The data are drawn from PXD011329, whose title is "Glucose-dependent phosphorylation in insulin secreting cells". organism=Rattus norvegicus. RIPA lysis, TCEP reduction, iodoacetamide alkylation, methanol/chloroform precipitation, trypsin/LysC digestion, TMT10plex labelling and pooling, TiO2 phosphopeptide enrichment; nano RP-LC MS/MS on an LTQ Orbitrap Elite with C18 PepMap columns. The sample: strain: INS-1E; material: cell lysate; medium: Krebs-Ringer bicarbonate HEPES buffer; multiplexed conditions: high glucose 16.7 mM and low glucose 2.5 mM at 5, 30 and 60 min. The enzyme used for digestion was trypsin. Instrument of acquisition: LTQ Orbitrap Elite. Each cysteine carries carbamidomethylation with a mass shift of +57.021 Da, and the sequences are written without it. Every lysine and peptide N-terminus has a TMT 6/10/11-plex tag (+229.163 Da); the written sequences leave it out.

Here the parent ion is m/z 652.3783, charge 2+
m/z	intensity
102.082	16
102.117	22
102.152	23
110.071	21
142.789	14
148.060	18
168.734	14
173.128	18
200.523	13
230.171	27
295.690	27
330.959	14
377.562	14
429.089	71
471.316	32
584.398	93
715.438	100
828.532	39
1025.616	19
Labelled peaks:
- y1, 148.060
- b2, 471.316
- b3, 584.398
- b4, 715.438
- b5, 828.532
- b7-H2O, 1025.616
- tag ion, 230.171
Shortlist: {"QLLMLQSLE": "very strong, 99%"}
Mods: only the fixed ones | Elemental formula: C55[13C]4H103N12[15N]O17S | Share of listed intensity explained: 55% | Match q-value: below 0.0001 | Source protein: AP-2 complex subunit sigma (Ap2s1, P62744) | Residues: 134-142 | Protein's organism: Rattus norvegicus | Precursor neutral mass: 1302.742 Da | Order taken from the database: Q1-L2, Q6-L8